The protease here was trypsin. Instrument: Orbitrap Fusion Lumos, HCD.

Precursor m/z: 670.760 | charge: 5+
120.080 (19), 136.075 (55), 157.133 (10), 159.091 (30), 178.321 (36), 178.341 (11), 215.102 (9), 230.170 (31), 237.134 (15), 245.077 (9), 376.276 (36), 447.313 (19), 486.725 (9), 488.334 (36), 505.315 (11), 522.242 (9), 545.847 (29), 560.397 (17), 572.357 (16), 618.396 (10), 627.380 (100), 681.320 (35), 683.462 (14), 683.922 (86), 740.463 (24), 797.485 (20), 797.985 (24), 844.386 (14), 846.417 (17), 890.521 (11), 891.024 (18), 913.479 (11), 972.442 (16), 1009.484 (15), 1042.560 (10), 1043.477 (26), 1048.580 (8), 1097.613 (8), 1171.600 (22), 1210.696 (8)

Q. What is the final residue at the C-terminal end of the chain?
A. The residue is lysine (K).

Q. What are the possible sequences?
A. VHTVEDYQAIVDAEWNILYDK[TMT6plex]LEK[TMT6plex]
Reliability: 0.99

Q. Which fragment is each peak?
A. y1 376.28, y2 505.32, y3 618.40, y4²⁺ 488.33, y5²⁺ 545.85, y6²⁺ 627.38, y7²⁺ 683.92, y8²⁺ 740.46, y9²⁺ 797.49, y10²⁺ 890.52, y14²⁺ 1097.61, b2 237.13, b6 681.32, b7 844.39, b8 972.44, b8²⁺ 486.73, b9 1043.48, b9²⁺ 522.24, internal VD 215.10, internal ED 245.08, immonium Y 136.08, immonium W 159.09, tag ion 230.17, y9²⁺ M+1 797.99, y10²⁺ M+1 891.02

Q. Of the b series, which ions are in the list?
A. b2, b6, b7, b8 and b9.

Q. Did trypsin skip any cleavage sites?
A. 1 missed, following K21.

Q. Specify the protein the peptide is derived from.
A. T-complex protein 1 subunit eta (CCT7, Q99832), residues 257 to 280.

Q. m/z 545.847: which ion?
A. The ion y5²⁺ gives the peak at m/z 545.847; it corresponds to the last 5 residues (DKLEK), charge 2+.